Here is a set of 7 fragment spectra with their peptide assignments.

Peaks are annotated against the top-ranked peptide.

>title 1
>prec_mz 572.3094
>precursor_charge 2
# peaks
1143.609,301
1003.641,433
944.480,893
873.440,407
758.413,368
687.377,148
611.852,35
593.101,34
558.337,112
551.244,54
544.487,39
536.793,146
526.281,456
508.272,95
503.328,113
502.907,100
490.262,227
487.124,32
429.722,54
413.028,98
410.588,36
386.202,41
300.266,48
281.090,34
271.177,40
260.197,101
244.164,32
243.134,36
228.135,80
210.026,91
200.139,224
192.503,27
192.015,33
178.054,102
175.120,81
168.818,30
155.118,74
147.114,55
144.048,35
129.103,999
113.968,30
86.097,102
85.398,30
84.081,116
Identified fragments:
175.120 → y1 +R
558.337 → y5
687.377 → y6 +E
758.413 → y7 +A
873.440 → y8 +D
944.480 → y9 +A
536.793 → y10 2+ +K
200.139 → b2 +AK
271.177 → b3 +A
386.202 → b4 +D
1143.609 → p
84.081 → K-NH3 immonium
86.097 → L/I immonium
Proposed peptide: AKADAEALQAR
Probability: 0.99
Close rivals: none in contention

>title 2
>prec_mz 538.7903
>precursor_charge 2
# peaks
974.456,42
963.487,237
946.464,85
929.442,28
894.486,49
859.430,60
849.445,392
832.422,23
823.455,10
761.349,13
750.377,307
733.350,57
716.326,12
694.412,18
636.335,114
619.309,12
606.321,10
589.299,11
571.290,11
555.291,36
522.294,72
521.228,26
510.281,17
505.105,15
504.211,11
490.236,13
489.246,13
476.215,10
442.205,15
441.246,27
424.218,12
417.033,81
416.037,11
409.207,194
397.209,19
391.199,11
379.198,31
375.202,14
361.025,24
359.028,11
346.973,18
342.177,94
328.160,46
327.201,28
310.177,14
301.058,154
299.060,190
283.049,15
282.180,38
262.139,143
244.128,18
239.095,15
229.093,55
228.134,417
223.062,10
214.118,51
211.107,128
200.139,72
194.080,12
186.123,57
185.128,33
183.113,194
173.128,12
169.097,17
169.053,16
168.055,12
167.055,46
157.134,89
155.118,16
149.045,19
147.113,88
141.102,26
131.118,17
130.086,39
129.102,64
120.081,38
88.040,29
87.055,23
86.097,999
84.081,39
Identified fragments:
147.113 → y1 +K
262.139 → y2 +D
409.207 → y3 +F
522.294 → y4 +L
636.335 → y5 +N
750.377 → y6 +N
849.445 → y7 +V
963.487 → y8 +N
228.134 → b2 +LN
327.201 → b3 +V
441.246 → b4 +N
555.291 → b5 +N
129.102 → y1-H2O
130.086 → y1-NH3
244.128 → y2-H2O
391.199 → y3-H2O
619.309 → y5-NH3
733.350 → y6-NH3
832.422 → y7-NH3
946.464 → y8-NH3
211.107 → b2-NH3
310.177 → b3-NH3
424.218 → b4-NH3
200.139 → a2
186.123 → int(NV-CO)
214.118 → int(NV)
229.093 → int(NN)
328.160 → int(NVN)
342.177 → int(NNL)
375.202 → int(NLF)
442.205 → int(NVNN)
489.246 → int(NNLF)
84.081 → K-NH3 immonium
86.097 → L/I immonium
87.055 → N immonium
88.040 → D immonium
120.081 → F immonium
Proposed peptide: LNVNNLFDK
Probability: 0.99
Close rivals: none in contention

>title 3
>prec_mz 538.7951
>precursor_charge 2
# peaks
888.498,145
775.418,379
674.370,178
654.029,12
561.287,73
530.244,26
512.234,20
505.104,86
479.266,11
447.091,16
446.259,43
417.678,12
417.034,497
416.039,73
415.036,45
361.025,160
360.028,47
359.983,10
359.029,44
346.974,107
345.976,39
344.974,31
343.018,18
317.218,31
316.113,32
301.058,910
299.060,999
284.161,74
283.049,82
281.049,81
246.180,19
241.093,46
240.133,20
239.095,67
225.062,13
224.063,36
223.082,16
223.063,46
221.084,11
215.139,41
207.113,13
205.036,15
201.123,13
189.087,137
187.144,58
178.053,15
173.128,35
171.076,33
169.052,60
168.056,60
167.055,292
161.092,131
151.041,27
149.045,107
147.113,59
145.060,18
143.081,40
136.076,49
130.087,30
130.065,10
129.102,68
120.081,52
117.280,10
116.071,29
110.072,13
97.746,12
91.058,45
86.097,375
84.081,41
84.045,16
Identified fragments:
147.113 → y1 +K
246.180 → y2 +V
317.218 → y3 +A
446.259 → y4 +E
561.287 → y5 +D
674.370 → y6 +L
775.418 → y7 +T
888.498 → y8 +L
189.087 → b2 +TS
129.102 → y1-H2O
130.087 → y1-NH3
479.266 → y9-H2O 2+
171.076 → b2-H2O
284.161 → b3-H2O
161.092 → a2
316.113 → int(DEA)
84.045 → E-H2O immonium
84.081 → K-NH3 immonium
86.097 → L/I immonium
Proposed peptide: TSLTLDEAVK
Probability: 0.99
Close rivals: none in contention

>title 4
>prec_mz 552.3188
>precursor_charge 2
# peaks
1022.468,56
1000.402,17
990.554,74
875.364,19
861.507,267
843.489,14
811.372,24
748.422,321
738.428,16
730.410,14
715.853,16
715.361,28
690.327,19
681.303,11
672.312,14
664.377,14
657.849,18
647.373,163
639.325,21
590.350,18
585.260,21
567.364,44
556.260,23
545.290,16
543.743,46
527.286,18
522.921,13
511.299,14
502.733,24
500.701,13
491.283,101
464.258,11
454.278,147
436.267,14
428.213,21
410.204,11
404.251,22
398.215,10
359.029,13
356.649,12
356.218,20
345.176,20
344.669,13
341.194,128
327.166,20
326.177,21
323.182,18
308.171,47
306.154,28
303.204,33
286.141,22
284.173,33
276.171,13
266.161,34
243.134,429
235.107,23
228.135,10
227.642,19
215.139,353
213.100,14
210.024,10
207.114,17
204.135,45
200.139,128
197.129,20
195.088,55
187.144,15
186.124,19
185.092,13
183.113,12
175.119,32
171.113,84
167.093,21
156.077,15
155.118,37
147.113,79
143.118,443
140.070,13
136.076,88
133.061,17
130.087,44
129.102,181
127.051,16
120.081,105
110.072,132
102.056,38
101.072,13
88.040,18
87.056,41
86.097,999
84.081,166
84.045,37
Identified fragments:
147.113 → y1 +K
204.135 → y2 +G
303.204 → y3 +V
404.251 → y4 +T
491.283 → y5 +S
590.350 → y6 +V
647.373 → y7 +G
748.422 → y8 +T
861.507 → y9 +I
990.554 → y10 +E
243.134 → b2 +IE
356.218 → b3 +I
129.102 → y1-H2O
130.087 → y1-NH3
186.124 → y2-H2O
730.410 → y8-H2O
843.489 → y9-H2O
215.139 → a2
345.176 → int(TGVS)
84.045 → E-H2O immonium
84.081 → K-NH3 immonium
86.097 → L/I immonium
102.056 → E immonium
Proposed peptide: IEITGVSTVGK
Probability: 0.99
Close rivals: none in contention

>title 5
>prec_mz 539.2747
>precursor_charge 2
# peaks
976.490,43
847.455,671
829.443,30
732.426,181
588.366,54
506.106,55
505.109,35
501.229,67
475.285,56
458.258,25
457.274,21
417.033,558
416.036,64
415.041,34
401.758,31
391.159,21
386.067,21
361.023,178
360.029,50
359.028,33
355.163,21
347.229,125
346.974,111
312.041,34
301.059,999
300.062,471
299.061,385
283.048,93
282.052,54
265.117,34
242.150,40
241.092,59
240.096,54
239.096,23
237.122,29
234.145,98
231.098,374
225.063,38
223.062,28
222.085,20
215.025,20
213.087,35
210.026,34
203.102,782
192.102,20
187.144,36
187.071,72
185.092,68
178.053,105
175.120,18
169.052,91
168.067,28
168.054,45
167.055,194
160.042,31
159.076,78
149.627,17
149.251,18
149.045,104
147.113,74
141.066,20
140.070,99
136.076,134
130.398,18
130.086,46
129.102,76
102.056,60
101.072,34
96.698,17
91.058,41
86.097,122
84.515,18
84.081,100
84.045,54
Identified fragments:
147.113 → y1 +K
234.145 → y2 +S
347.229 → y3 +L
475.285 → y4 +Q
588.366 → y5 +L
732.426 → y7 +GS
847.455 → y8 +D
976.490 → y9 +E
231.098 → b2 +TE
129.102 → y1-H2O
130.086 → y1-NH3
457.274 → y4-H2O
458.258 → y4-NH3
829.443 → y8-H2O
213.087 → b2-H2O
203.102 → a2
84.045 → E-H2O immonium
84.081 → K-NH3 immonium
86.097 → L/I immonium
101.072 → Q immonium
102.056 → E immonium
Proposed peptide: TEDGSLQLSK
Probability: 0.99
Close rivals: none in contention

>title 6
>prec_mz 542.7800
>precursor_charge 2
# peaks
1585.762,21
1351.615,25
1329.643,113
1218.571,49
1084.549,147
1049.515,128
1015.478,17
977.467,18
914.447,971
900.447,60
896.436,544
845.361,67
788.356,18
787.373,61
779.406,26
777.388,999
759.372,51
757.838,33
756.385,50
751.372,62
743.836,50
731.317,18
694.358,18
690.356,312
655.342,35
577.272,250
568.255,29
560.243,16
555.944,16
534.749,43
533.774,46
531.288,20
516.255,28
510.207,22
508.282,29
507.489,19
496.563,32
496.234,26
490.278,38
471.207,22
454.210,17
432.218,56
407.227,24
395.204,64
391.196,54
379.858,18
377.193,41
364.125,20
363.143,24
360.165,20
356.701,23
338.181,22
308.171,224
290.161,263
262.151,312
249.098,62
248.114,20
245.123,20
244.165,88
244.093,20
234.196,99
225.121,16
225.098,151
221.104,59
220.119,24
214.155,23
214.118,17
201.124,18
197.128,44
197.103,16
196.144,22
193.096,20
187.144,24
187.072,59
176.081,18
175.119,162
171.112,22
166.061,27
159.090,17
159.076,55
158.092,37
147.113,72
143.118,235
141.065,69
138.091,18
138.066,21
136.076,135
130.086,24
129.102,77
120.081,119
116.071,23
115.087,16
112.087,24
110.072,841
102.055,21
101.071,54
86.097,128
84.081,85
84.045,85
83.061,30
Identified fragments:
175.119 → y1 +R
262.151 → y2 +S
391.196 → y3 +E
577.272 → y4 +W
690.356 → y5 +L
777.388 → y6 +S
914.447 → y7 +H
171.112 → b2 +GI
308.171 → b3 +H
395.204 → b4 +S
508.282 → b5 +L
158.092 → y1-NH3
245.123 → y2-NH3
560.243 → y4-NH3
759.372 → y6-H2O
896.436 → y7-H2O
290.161 → b3-H2O
377.193 → b4-H2O
490.278 → b5-H2O
143.118 → a2
533.774 → p-H2O 2+
1084.549 → p
197.103 → int(HS-CO)
201.124 → int(SL)
225.098 → int(HS)
338.181 → int(IHS)
84.045 → E-H2O immonium
86.097 → L/I immonium
102.055 → E immonium
110.072 → H immonium
112.087 → R-NH3 immonium
159.090 → W immonium
Proposed peptide: GIHSLWESR
Probability: 0.99
Close rivals: none in contention

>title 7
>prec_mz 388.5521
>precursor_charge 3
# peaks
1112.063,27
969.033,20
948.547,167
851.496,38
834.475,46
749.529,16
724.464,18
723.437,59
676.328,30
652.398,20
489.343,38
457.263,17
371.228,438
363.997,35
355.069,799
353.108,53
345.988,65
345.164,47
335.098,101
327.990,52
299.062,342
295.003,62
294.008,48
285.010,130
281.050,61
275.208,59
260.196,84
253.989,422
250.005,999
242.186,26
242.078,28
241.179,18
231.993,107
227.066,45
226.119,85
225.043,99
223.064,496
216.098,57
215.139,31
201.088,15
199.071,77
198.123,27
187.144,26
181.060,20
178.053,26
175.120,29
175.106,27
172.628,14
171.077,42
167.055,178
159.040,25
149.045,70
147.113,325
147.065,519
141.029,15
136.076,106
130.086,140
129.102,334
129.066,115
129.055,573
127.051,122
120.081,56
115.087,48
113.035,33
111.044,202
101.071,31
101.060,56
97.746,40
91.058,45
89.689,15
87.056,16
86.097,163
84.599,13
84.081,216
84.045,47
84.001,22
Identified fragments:
147.113 → y1 +K
275.208 → y2 +K
489.343 → y4 +TI
652.398 → y5 +Y
723.437 → y6 +A
851.496 → y7 +Q
948.547 → y8 +P
216.098 → b2 +TN
129.102 → y1-H2O
130.086 → y1-NH3
834.475 → y7-NH3
199.071 → b2-NH3
84.045 → Q-NH3 immonium
84.081 → K-NH3 immonium
86.097 → L/I immonium
87.056 → N immonium
101.071 → Q immonium
136.076 → Y immonium
Proposed peptide: TNPQAYTIKK
Probability: 0.90
Close rivals: none in contention

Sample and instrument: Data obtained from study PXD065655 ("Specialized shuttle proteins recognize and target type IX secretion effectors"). Source species: Flavobacterium johnsoniae. Protein digestion was performed with trypsin. Spectra were acquired on Q Exactive Plus. The software merged each recognised isotope cluster into one peak at charge 1.